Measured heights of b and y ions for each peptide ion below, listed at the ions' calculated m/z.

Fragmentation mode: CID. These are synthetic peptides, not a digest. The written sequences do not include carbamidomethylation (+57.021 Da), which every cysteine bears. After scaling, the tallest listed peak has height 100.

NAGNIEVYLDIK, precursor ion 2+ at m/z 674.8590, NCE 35
mass=186.087, height=1 b2
mass=243.109, height=4 b3
mass=260.197, height=10 y2
mass=357.152, height=14 b4
mass=375.224, height=16 y3
mass=440.245, height=1 y7²⁺
mass=470.236, height=33 b5
mass=488.308, height=17 y4
mass=496.787, height=1 y8²⁺
mass=582.319, height=17 y10²⁺
mass=599.278, height=8 b6
mass=617.838, height=6 y11²⁺
mass=651.371, height=41 y5
mass=698.347, height=7 b7
mass=750.440, height=28 y6
mass=861.410, height=10 b8
mass=879.482, height=100 y7
mass=974.494, height=8 b9
mass=992.566, height=36 y8
mass=1089.521, height=11 b10
mass=1106.609, height=13 y9
mass=1163.631, height=46 y10
mass=1202.605, height=5 b11
mass=1234.668, height=1 y11

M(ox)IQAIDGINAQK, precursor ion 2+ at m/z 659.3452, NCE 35
mass=261.127, height=17 b2
mass=275.171, height=3 y2
mass=346.208, height=8 y3
mass=373.196, height=1 y7²⁺
mass=389.185, height=24 b3
mass=460.222, height=69 b4
mass=460.251, height=69 y4
mass=465.256, height=1 y9²⁺
mass=529.285, height=6 y10²⁺
mass=573.307, height=56 b5
mass=573.336, height=56 y5
mass=585.828, height=1 y11²⁺
mass=630.357, height=33 y6
mass=688.333, height=15 b6
mass=745.355, height=100 b7
mass=745.384, height=100 y7
mass=858.439, height=62 b8
mass=858.468, height=62 y8
mass=929.505, height=53 y9
mass=972.482, height=6 b9
mass=1043.519, height=7 b10
mass=1057.564, height=50 y10
mass=1170.648, height=1 y11
mass=1171.578, height=9 b11

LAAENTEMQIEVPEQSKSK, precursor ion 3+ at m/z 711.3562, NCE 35
mass=225.140, height=1 y4²⁺
mass=234.145, height=1 y2
mass=256.166, height=4 b3
mass=289.169, height=1 y5²⁺
mass=362.240, height=1 y3
mass=385.208, height=6 b4
mass=402.217, height=12 y7²⁺
mass=449.272, height=2 y4
mass=451.751, height=6 y8²⁺
mass=499.251, height=4 b5
mass=516.272, height=5 y9²⁺
mass=572.814, height=5 y10²⁺
mass=577.330, height=6 y5
mass=600.299, height=4 b6
mass=636.843, height=3 y11²⁺
mass=702.364, height=46 y12²⁺
mass=706.373, height=1 y6
mass=729.341, height=2 b7
mass=766.885, height=19 y13²⁺
mass=803.426, height=31 y7
mass=817.409, height=37 y14²⁺
mass=874.430, height=100 y15²⁺
mass=902.494, height=7 y8
mass=938.951, height=80 y16²⁺
mass=949.962, height=1 b17²⁺
mass=988.440, height=6 b9
mass=993.478, height=2 b18²⁺
mass=1031.537, height=4 y9
mass=1101.525, height=2 b10
mass=1144.621, height=2 y10
mass=1230.567, height=5 b11
mass=1272.679, height=1 y11
mass=1329.635, height=3 b12
mass=1403.720, height=1 y12
mass=1555.731, height=1 b14
mass=1633.810, height=1 y14
mass=1747.853, height=1 y15